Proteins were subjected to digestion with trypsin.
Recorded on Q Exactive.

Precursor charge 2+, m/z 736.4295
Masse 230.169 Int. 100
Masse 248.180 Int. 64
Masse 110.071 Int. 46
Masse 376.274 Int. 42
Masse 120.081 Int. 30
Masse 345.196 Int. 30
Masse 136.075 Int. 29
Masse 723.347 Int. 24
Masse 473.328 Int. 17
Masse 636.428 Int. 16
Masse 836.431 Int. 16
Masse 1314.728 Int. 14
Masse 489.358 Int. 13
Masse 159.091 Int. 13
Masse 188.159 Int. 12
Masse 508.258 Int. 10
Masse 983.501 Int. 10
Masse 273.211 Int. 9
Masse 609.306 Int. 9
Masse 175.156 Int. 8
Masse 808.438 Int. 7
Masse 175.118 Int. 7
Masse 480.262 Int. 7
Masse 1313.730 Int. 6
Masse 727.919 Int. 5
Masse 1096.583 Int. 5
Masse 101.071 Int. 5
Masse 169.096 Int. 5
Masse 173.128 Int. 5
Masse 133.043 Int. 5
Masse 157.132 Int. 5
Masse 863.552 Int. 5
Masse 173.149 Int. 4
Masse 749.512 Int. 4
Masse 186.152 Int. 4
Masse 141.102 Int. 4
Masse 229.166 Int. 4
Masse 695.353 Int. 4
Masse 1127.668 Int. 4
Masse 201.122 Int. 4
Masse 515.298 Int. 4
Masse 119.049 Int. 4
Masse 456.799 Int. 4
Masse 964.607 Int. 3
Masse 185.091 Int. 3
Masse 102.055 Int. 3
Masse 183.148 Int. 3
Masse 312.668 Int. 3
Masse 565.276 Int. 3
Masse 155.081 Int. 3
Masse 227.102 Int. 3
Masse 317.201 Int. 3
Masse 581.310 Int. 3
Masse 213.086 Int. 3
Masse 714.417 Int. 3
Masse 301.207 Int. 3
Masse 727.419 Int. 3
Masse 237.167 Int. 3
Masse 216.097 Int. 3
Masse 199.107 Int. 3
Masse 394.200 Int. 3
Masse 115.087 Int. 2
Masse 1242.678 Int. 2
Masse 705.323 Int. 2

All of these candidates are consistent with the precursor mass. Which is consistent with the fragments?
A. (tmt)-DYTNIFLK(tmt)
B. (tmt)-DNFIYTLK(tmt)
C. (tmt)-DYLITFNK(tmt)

A - (tmt)-DYTNIFLK(tmt). How many b and y ions match? 14 for A, 6 for B and 6 for C.

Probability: 99%
Peak assignments: 120.081 immonium F, 136.075 immonium Y, 230.169 intact tag, 317.201 a_1, 345.196 b_1, 376.274 y_1, 480.262 a_2, 489.358 y_2, 508.258 b_2, 581.310 a_3, 609.306 b_3, 636.428 y_3, 695.353 a_4, 723.347 b_4, 727.419 prec-H2O++, 727.919 prec-NH3++, 749.512 y_4, 808.438 a_5, 836.431 b_5, 863.552 y_5, 964.607 y_6, 983.501 b_6, 1096.583 b_7, 1127.668 y_7